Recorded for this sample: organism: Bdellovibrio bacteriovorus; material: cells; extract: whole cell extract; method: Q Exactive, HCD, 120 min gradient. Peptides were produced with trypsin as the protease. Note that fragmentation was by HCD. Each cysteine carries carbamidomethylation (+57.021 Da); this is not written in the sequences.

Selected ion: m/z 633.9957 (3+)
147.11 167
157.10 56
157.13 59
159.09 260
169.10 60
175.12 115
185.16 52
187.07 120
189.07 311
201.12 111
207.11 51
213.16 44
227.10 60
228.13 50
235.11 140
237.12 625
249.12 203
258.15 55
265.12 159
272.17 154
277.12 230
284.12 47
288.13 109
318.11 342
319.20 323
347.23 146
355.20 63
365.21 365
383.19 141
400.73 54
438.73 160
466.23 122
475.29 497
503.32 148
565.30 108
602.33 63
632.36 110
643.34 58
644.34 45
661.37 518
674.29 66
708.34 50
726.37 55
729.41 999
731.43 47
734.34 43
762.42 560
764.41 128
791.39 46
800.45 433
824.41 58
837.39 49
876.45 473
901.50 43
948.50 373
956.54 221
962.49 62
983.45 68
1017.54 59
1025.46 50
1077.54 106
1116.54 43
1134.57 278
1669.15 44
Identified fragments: 147.11 (y1), 347.23 (y3), 503.32 (y5), 632.36 (y6), 729.41 (y7), 365.21 (y7^2+), 800.45 (y8), 400.73 (y8^2+), 956.54 (y10), 265.12 (b2), 983.45 (b10-H2O), 237.12 (a2), 228.13 (int(AGV)), 258.15 (int(GVT)), 284.12 (int(PEG)), 383.19 (int(PEGV))
Sequence: TYSSSLSFAGVAPEGVTVK
Conf.: high, 90%
Modified residues: none
Chemical formula: C85H134N20O29
Monoisotopic mass: 1898.9626 Da
Error: +1.4 ppm
Cleavages seen: 8 of 18
Protein match: Uncharacterized protein (B9G79_07260, A0A1Z3N7F4)
Location: 328-346
Measured neutral mass: 1898.965 Da
Order not fixed by the main ion series: T1-Y2, S3-A9, G10-V11, G15-V16, T17-V18
Likely interfering peptide: MGEWTWGVTAK, 2+, precursor 633.30. Ions: 189.07 (b2), 318.11 (b3), 319.20 (y3), 475.29 (y5), 661.37 (y6), 762.42 (y7), 948.50 (y8), 1077.54 (y9), 1134.57 (y10)